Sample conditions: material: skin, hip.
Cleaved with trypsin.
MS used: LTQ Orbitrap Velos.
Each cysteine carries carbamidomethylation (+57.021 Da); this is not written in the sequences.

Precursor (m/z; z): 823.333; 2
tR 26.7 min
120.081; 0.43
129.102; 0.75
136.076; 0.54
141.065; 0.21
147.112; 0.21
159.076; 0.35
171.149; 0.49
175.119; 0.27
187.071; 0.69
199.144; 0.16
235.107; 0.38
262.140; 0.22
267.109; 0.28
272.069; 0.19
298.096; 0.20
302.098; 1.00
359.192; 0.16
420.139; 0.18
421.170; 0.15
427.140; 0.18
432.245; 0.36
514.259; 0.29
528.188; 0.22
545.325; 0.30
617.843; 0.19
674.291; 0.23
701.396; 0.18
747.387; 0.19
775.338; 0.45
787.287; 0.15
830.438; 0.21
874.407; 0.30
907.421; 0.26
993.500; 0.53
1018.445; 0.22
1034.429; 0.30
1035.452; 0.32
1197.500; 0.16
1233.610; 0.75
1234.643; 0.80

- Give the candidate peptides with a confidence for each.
  GEDFYCVTCHETK
Probability: 0.99

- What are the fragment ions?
  imm. F 120.081, y(1)-H2O+ 129.102, imm. Y 136.076, y(1)+ 147.112, a(2)+ 159.076, b(2)+ 187.071, b(3)+ 302.098, y(3)-H2O+ 359.192, CHE internal 427.140, y(4)+ 514.259, TCHE internal 528.188, y(5)+ 674.291, y(6)+ 775.338, y(7)+ 874.407, y(8)+ 1034.429, y(9)+ 1197.500

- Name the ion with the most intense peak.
  Ion: b(3)+. m/z: 302.098. Corresponds to the first 3 residues (GED), charge 1+.

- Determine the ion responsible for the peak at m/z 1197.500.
  It is y(9)+ at m/z 1197.500: the last 9 residues (YCVTCHETK), charge 1+.

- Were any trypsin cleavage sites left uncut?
  Missed sites: 0.